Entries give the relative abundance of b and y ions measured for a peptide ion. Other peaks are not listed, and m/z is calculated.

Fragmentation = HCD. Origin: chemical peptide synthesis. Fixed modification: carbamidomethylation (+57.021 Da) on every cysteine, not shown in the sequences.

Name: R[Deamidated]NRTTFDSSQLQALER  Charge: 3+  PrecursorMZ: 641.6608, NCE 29
175.119   16 y1
304.162   14 y2
308.674   4 y5^2
365.216   6 y6^2
417.246   20 y3
446.717   11 b7^2
488.283   63 y4
490.233   12 b8^2
597.779   14 b10^2
616.341   100 y5
630.332   5 b5
729.425   82 y6
857.484   28 y7
892.427   28 b7
944.516   13 y8
979.459   12 b8
1031.548   5 y9
1066.491   15 b9
1194.550   13 b10

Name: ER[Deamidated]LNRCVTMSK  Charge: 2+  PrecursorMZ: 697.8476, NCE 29
147.113   58 y1
234.145   100 y2
287.135   8 b2
365.185   51 y3
466.233   46 y4
498.242   11 y8^2
515.759   17 b8^2
554.784   15 y9^2
565.301   8 y5
633.326   17 y10^2
929.462   34 b7
995.476   27 y8
1030.510   61 b8
1108.560   35 y9
1161.550   56 b9
1248.582   50 b10

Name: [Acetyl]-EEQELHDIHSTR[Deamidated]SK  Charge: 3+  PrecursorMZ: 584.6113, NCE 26
147.113   29 y1
234.145   66 y2
301.103   8 b2
358.688   28 y6^2
415.230   86 y7^2
429.162   9 b3
472.743   24 y8^2
541.273   51 y9^2
558.204   12 b4
587.262   26 b9^2
597.815   62 y10^2
662.336   66 y11^2
716.369   13 y6
726.365   51 y12^2
790.887   100 y13^2
923.374   61 b7
1036.458   37 b8

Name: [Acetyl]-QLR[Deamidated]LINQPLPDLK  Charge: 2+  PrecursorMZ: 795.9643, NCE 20
147.113   11 y1
284.160   12 b2
441.246   11 b3
472.277   100 y4
554.330   42 b4
667.414   18 b5
682.413   77 y6
710.930   48 y12^2
909.515   68 b7
924.515   45 y8
1037.599   37 y9
1150.683   38 y10
1307.768   12 y11

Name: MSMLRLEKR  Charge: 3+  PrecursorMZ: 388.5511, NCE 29
175.119   11 y1
219.080   3 b2
303.214   15 y2
351.224   1 y5^2
407.767   10 y6^2
473.287   21 y7^2
516.803   100 y8^2
545.341   3 y4

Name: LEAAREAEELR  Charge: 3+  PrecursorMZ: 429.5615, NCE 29
175.119   7 y1
243.134   8 b2
288.203   19 y2
417.246   4 y3
451.738   1 y7^2
487.257   6 y8^2
522.775   100 y9^2
587.297   81 y10^2
617.325   1 y5
746.368   4 y6
870.432   1 b8
999.474   1 b9

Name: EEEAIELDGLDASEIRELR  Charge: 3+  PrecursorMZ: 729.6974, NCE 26
259.092   8 b2
288.203   3 y2
388.135   6 b3
459.172   7 b4
487.275   4 y8^2
544.788   3 y9^2
572.256   3 b5
601.330   1 y10^2
629.841   19 y11^2
687.355   27 y12^2
701.299   2 b6
743.897   39 y13^2
808.418   100 y14^2
864.960   38 y15^2
900.479   19 y16^2
965.000   16 y17^2

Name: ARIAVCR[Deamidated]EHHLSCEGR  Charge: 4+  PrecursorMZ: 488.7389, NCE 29
175.119   3 y1
206.637   11 b4^2
228.146   3 b2
232.140   24 y2
304.626   4 y5^2
336.187   3 b6^2
341.230   12 b3
361.183   23 y3
375.502   6 y9^3
412.267   100 b4
429.698   22 y7^2
477.914   5 b12^3
481.207   13 y11^3
498.227   50 y8^2
511.335   87 b5
521.214   46 y4
562.749   40 y9^2
608.246   58 y5
616.309   22 b10^2
641.291   7 y10^2
671.366   21 b6
721.330   44 y6
858.389   20 y7
995.448   5 y8

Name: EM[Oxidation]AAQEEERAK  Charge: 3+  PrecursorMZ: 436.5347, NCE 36
147.113   41 y1
252.150   22 y4^2
277.085   7 b2
374.251   27 y3
445.222   6 y7^2
480.741   20 y8^2
503.294   64 y4
516.259   25 y9^2
632.336   77 y5
761.379   100 y6
889.437   30 y7

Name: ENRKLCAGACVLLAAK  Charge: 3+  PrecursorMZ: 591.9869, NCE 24
147.113   73 y1
218.150   64 y2
289.187   56 y3
387.731   14 y7^2
401.205   32 b6^2
402.271   25 y4
436.724   41 b7^2
465.235   15 b8^2
500.753   58 b9^2
515.355   37 y5
528.289   10 b4
567.294   29 y11^2
580.769   37 b10^2
614.424   42 y6
630.303   47 b11^2
641.373   32 b5
686.845   100 b12^2
743.387   62 b13^2
774.454   66 y7
778.905   90 b14^2
814.424   70 b15^2
845.491   36 y8
902.513   71 y9
973.550   37 y10
1000.499   11 b9
1133.581   11 y11

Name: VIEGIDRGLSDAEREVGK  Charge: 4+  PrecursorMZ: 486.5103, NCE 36
147.113   28 y1
204.134   40 y2
213.160   33 b2
294.677   7 y5^2
303.203   15 y3
359.198   1 y6^2
394.717   54 y7^2
432.245   4 y4
439.569   4 y12^3
452.230   5 y8^2
477.911   2 y13^3
495.746   9 y9^2
515.606   2 y14^3
534.613   30 y15^3
577.627   53 y16^3
578.304   13 b11^2
580.799   4 y11^2
588.346   9 y5
615.322   9 y17^3
658.849   20 y12^2
716.363   24 y13^2
717.389   17 y6
772.905   14 y14^2
788.426   29 y7
801.416   100 y15^2
865.937   51 y16^2
903.453   9 y8
990.485   14 y9
1160.591   3 y11

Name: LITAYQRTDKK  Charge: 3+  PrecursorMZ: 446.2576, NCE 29
147.113   13 y1
227.175   12 b2
275.208   20 y2
469.756   8 y7^2
505.275   10 y8^2
555.799   100 y9^2
612.341   20 y10^2
647.383   2 y5
775.442   4 y6
938.505   5 y7
1009.543   2 y8